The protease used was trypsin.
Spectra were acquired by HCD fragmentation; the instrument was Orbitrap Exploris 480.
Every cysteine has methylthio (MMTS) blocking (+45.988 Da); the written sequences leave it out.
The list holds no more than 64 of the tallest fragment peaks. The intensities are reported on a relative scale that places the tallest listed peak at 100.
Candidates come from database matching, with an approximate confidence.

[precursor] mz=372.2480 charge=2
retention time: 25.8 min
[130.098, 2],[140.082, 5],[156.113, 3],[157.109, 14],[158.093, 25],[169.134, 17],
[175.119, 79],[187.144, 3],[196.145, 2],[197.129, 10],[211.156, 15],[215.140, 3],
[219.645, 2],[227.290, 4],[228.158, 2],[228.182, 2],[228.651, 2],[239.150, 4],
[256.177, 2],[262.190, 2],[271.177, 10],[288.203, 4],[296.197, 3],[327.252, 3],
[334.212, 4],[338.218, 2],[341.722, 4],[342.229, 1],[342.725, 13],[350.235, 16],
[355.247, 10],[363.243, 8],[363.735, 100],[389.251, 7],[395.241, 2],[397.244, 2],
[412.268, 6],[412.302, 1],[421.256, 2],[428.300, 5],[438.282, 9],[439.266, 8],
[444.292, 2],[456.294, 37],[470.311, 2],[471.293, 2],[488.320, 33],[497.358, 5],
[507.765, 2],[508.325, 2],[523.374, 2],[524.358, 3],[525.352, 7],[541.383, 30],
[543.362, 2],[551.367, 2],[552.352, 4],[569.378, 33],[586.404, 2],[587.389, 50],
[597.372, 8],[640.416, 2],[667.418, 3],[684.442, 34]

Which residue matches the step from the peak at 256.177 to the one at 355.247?
gap=99.070; residue=valine (V); residue mass=99.068

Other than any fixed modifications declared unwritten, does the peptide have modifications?
None.

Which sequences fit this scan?
RVVGKGK
P(correct): 0.95
Close rivals: none

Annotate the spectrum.
* 228.182 = a2+
* 239.150 = b2-NH3+
* 256.177 = b2+
* 327.252 = a3+
* 338.218 = b3-NH3+
* 355.247 = b3+
* 363.243 = prec-H2O++
* 363.735 = prec-NH3++
* 389.251 = y4+
* 395.241 = b4-NH3+
* 412.268 = b4+
* 471.293 = y5-NH3+
* 488.320 = y5+
* 587.389 = y6+

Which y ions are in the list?
y4, y5 and y6.

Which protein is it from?
Aldose 1-epimerase (T23J7.130, Q9STT3), residues 305 to 311 (shared; other genes: 3).

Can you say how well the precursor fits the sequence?
Expected m/z 372.2480; deviation +0.1 ppm.

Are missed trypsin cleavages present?
The enzyme failed to cut after R1 and K5, giving a count of 2.